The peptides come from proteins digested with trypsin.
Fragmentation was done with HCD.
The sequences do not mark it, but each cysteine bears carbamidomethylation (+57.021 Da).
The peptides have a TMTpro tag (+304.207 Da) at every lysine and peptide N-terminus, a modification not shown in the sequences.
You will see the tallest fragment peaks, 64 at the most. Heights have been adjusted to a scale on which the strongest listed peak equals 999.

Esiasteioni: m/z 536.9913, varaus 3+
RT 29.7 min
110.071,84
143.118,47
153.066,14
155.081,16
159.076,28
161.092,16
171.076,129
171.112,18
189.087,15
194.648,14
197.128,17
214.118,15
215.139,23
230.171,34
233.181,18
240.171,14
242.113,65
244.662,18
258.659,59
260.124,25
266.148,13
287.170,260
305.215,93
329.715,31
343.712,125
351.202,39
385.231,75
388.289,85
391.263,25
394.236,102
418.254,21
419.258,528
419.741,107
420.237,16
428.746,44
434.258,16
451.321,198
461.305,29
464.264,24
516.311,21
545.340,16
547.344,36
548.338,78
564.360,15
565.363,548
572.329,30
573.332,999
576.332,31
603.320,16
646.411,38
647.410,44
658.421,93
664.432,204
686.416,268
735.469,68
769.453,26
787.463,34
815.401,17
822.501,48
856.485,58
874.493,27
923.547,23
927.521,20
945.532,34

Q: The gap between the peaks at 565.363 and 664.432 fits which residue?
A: Observed difference: 99.069. Matching residue: valine (V). Residue mass: 99.068.

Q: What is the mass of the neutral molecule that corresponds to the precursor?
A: From (m/z − 1.00728) × 3 we get 1607.952 Da.

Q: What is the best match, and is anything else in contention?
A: NPGITSAVNK [0.99]

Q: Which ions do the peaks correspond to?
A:
- 143.118: internal GI-CO
- 155.081: internal PG
- 159.076: internal SA
- 161.092: internal TS-CO
- 171.076: internal TS-H2O
- 171.112: internal GI
- 189.087: internal TS
- 197.128: internal IT-H2O
- 214.118: internal VN
- 215.139: internal IT
- 242.113: internal TSA-H2O
- 260.124: internal TSA
- 305.215: tag ion
- 391.263: a1+
- 419.258: b1+
- 451.321: y1+
- 516.311: b2+
- 545.340: a3+
- 548.338: y2-NH3+
- 565.363: y2+
- 573.332: b3+
- 647.410: y3-NH3+
- 658.421: a4+
- 664.432: y3+
- 686.416: b4+
- 735.469: y4+
- 769.453: b5-H2O+
- 787.463: b5+
- 822.501: y5+
- 856.485: b6-H2O+
- 874.493: b6+
- 923.547: y6+
- 927.521: b7-H2O+
- 945.532: b7+

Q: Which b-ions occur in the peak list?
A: b1, b2, b3, b4, b5, b6 and b7.

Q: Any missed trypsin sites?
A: There are none.